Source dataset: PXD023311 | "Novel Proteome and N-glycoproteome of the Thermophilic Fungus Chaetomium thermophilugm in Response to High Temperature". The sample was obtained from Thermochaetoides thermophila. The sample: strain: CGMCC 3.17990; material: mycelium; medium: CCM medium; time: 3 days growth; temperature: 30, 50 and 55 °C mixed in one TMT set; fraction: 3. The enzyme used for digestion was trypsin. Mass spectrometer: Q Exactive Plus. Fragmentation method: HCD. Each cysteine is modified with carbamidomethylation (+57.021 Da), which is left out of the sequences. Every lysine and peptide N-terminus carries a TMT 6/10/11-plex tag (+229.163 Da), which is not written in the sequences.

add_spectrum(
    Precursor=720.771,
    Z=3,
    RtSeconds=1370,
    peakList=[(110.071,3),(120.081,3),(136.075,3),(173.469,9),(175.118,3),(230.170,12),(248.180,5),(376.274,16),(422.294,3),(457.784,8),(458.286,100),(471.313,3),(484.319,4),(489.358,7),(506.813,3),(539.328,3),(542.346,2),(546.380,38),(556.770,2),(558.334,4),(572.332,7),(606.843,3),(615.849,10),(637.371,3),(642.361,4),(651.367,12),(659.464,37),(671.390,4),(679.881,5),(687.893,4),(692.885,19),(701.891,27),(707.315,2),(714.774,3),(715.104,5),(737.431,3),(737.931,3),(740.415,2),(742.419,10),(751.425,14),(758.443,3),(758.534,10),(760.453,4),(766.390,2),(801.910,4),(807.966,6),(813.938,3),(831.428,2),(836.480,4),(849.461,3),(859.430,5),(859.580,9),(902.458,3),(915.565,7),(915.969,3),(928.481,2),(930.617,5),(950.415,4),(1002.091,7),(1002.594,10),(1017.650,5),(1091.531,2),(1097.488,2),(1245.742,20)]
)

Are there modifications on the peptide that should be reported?
No, nothing to report.

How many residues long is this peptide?
Peptide length = 14 residues.

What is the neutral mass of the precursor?
The expression (m/z − 1.00728) × 3 evaluates to 2159.291 Da.

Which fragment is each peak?
376.274	y1 +K
489.358	y2 +I
546.380	y3 +G
659.464	y4 +I
758.534	y5 +V
859.580	y6 +T
930.617	y7 +A
1017.650	y8 +S
1245.742	y10 +PM
915.565	b4
458.286	b4(2+)
506.813	b5(2+) +P
572.332	b6(2+) +M
615.849	b7(2+) +S
651.367	b8(2+) +A
701.891	b9(2+) +T
751.425	b10(2+) +V
807.966	b11(2+) +I
836.480	b12(2+) +G
606.843	b7-H2O(2+)
642.361	b8-H2O(2+)
692.885	b9-H2O(2+)
742.419	b10-H2O(2+)
714.774	p-H2O(3+)
230.170	whole tag
715.104	p-H2O(3+) iso1

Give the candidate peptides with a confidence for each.
VKNDPMSATVIGIK
P(correct): 99%

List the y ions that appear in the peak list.
y1, y2, y3, y4, y5, y6, y7, y8 and y10.

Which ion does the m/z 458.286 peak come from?
The peak at m/z 458.286 is assigned to b4(2+), which represents the first 4 residues (VKND), charge 2+.

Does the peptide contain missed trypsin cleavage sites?
1 found, after K2.

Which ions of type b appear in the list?
b4, b5, b6, b7, b8, b9, b10, b11 and b12.